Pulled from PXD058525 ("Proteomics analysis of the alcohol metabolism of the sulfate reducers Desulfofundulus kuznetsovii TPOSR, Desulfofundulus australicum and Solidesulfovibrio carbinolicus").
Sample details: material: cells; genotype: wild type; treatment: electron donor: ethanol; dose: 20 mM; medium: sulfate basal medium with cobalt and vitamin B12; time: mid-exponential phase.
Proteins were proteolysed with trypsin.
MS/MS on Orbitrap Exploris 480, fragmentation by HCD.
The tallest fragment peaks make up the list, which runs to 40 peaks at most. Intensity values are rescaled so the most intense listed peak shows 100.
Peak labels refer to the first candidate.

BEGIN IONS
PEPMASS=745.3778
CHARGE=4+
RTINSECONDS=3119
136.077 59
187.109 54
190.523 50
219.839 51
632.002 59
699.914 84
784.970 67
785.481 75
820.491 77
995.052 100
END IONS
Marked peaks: 699.914 y14++, 784.970 y16++, 820.491 y17++, 995.052 y20++, 187.109 a2, 136.077 imm Y
Candidate sequences:
1. DVDWMSANAYDAAGIVAEAIAKVGADRAK | low, 60%
2. other | low, 40%
Precursor neutral mass: 2977.482 Da